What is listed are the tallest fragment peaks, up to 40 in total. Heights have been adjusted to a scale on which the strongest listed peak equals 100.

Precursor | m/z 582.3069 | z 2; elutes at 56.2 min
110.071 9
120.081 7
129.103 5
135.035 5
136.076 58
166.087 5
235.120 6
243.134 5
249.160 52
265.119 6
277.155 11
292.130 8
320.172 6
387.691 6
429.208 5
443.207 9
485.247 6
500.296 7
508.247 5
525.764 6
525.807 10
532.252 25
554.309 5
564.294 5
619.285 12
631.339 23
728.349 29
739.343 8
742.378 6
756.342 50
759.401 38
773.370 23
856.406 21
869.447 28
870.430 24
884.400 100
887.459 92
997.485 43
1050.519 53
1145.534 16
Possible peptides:
1. IYQQVRDEL (0.99)
Mods: none | Chemical formula: C51H82N14O17 | Theoretical neutral mass: 1162.5982 Da | Mass error: +0.9 ppm | Matched intensity: 48% | Bonds covered: 4 of 8 | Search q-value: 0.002 | Protein: DNA-binding protein SATB2 (SATB2, Q9UPW6) | Organism: Homo sapiens | Residues the ladder does not order: V5-L9
Annotated peaks: 631.339 y5; 759.401 y6; 887.459 y7; 1050.519 y8; 525.764 y8^2; 277.155 b2; 243.134 y2-H2O; 742.378 y6-NH3; 869.447 y7-H2O; 870.430 y7-NH3; 508.247 b8-NH3^2; 249.160 a2; 292.130 internal YQ; 136.076 immonium Y
Likely also present: RYPDSHQLF, charge 2, m/z 581.79; its peaks: 166.087 y1; 320.172 b2; 532.252 b4; 619.285 b5; 756.342 b6; 884.400 b7; 997.485 b8

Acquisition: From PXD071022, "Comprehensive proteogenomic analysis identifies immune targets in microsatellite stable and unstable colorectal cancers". The sample derives from Homo sapiens. Experimental condition: material: primary tumor tissue (large intestine); clinical group: colorectal adenocarcinoma; extract: HLA class I peptides (W6/32 immunoprecipitation). No enzymatic digestion preceded the measurement of these peptides. The instrument used was Orbitrap Ascend.